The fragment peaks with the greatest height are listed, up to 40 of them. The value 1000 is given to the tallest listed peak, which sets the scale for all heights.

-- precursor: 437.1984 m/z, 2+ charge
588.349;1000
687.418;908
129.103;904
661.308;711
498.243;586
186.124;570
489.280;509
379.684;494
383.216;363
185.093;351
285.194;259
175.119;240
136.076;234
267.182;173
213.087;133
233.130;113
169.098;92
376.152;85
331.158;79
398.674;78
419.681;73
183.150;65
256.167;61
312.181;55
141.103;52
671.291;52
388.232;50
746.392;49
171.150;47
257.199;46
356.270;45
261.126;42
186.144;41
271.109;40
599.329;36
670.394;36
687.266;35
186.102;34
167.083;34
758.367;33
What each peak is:
136.076,immonium Y
175.119,y1
185.093,a2
213.087,b2
312.181,y2
331.158,y5 2+
376.152,b3
379.684,y6 2+
383.216,y3
498.243,y4
661.308,y5
758.367,y6
Assignment: DPYDAHR
Assignment confidence: 0.99
Mods: none
Chemical formula: C37H52N12O13
Calculated mass: 872.3777 Da
Explained intensity: 38%
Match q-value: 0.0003
Precursor neutral mass: 872.382 Da

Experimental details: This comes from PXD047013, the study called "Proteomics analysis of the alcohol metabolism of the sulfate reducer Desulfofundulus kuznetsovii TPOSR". Species: Desulfofundulus sp. TPOSR. Sample details: strain: TPOSR (DSM 110707); genome: GCF_011393055.1; material: cells; treatment: lactate (20 mM) as electron donor; time: mid-exponential phase. The digestion used trypsin. Acquisition: HCD on Orbitrap Exploris 480.